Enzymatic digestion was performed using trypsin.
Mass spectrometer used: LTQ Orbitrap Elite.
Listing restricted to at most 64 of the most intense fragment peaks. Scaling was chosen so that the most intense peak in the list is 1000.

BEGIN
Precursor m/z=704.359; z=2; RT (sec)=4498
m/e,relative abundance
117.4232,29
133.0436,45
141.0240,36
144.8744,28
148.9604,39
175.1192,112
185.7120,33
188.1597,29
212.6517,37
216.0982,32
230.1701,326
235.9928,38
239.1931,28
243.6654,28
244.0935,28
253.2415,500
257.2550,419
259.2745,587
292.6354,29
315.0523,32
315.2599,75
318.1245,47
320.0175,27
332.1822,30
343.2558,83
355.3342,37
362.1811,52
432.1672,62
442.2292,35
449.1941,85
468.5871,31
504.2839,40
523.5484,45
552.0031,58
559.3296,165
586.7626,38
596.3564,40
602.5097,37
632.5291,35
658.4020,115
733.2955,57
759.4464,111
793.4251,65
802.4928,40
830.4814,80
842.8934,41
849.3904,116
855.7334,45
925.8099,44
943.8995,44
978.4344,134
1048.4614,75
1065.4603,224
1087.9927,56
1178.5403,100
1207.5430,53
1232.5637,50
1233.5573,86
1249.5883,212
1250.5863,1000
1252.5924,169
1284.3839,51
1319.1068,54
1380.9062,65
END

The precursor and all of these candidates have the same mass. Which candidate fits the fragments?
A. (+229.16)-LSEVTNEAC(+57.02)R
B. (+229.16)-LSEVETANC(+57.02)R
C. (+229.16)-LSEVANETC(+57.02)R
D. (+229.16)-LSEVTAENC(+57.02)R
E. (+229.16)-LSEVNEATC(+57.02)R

D
For the b and y ions, the match counts are 8 for A, 8 for B, 7 for C, 10 for D and 7 for E.

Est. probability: 0.99
Fragment ions:
133.0436: imm. C(cam)
175.1192: y1
230.1701: tag ion
315.2599: a1
318.1245: y2-17
343.2558: b1
432.1672: y3-17
449.1941: y3
559.3296: b3
658.4020: b4
733.2955: y6-17
759.4464: b5
802.4928: a6
830.4814: b6
849.3904: y7
978.4344: y8
1065.4603: y9